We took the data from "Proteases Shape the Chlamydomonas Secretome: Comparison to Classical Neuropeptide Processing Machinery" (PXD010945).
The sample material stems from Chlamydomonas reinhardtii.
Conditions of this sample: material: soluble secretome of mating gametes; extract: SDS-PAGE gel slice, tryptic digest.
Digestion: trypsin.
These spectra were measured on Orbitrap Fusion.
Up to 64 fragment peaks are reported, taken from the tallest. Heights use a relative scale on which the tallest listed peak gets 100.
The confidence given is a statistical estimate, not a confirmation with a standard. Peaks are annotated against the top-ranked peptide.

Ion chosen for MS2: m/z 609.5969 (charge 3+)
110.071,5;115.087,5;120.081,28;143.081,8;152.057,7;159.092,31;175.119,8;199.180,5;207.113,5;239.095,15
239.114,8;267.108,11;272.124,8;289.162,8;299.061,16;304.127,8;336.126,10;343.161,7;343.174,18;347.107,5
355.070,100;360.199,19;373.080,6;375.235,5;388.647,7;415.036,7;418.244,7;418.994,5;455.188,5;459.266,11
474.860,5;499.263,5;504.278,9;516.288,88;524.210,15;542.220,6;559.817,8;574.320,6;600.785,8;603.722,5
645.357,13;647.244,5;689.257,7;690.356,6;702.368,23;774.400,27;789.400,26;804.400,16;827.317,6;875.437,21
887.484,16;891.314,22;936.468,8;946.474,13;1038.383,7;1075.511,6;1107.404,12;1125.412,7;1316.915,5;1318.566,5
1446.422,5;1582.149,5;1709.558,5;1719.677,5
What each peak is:
* 175.119 = y1
* 289.162 = y2
* 360.199 = y3
* 459.266 = y4
* 516.288 = y5
* 702.368 = y6
* 789.400 = y7
* 936.468 = y8
* 267.108 = b2
* 455.188 = b4
* 542.220 = b5
* 689.257 = b6
* 388.647 = b7^2
* 891.314 = b8
* 1038.383 = b9
* 1125.412 = b10
* 343.174 = y3-NH3
* 499.263 = y5-NH3
* 524.210 = b5-H2O
* 336.126 = b6-H2O^2
* 827.317 = b8-CH4SO
* 1107.404 = b10-H2O
* 647.244 = b11-H2O^2
* 239.114 = a2
* 110.071 = immonium H
* 120.081 = immonium F
* 159.092 = immonium W
Sequences that fit: {"HETSSM[Oxidation]SDFSWGVANR": "confident, 99%"}
Mods: oxidation on M6
Formula: C76H111N23O28S
Monoisotopic mass: 1825.7690 Da
Error: -0.0 ppm
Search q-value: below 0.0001
Measured neutral mass: 1825.769 Da
Stretches of unproven order: H1-E2, T3-S4